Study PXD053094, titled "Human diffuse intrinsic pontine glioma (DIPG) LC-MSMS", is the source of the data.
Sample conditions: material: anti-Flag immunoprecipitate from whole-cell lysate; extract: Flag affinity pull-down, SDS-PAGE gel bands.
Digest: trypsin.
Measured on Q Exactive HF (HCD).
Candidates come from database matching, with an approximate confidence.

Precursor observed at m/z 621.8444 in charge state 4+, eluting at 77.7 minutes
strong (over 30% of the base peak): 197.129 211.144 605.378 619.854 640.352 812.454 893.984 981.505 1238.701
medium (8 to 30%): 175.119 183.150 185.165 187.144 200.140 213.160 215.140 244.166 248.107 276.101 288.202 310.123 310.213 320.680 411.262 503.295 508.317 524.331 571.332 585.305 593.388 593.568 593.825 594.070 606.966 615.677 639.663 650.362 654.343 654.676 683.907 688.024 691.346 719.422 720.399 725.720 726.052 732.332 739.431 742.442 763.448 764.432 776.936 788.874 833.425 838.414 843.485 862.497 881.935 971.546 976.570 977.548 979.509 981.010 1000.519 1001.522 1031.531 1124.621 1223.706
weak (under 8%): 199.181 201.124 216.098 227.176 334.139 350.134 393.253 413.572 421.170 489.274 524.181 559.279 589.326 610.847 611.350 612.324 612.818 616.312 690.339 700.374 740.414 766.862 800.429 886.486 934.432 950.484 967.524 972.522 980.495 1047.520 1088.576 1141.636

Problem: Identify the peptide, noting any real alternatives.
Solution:
1. LPVITC[+71.0371]YADAKPGLQTHGFIIR	90%

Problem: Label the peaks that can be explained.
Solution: 175.119: y1, 183.150: a2, 185.165: internal-VI-CO, 187.144: internal-IT-CO, 197.129: internal-PV, 199.181: internal-II-CO, 200.140: internal-AK, 211.144: b2, 213.160: internal-VI, 215.140: internal-IT, 227.176: internal-II, 248.107: internal-TC[+71.0371]-CO, 276.101: internal-TC[+71.0371], 288.202: y2, 310.213: b3, 350.134: internal-YAD, 411.262: internal-PVIT, 413.572: y11 3+, 421.170: internal-YADA, 524.181: internal-C[+71.0371]YAD, 571.332: y10 2+, 585.305: internal-PVITC[+71.0371], 593.568: y21 4+, 605.378: y5, 610.847: y11-H2O 2+, 611.350: y11-H2O 2+ isotope, 619.854: y11 2+, 654.343: y17 3+, 654.676: y17 3+ isotope, 683.907: y12 2+, 688.024: y18 3+, 719.422: y13 2+, 725.720: y19 3+, 726.052: y19 3+ isotope, 742.442: y6, 776.936: y14 2+, 812.454: y15 2+, 843.485: y7, 893.984: y16 2+, 971.546: y8, 981.010: y17 2+, 981.505: y17 2+ isotope, 1031.531: y18 2+, 1047.520: b9, 1124.621: y10-NH3, 1238.701: y11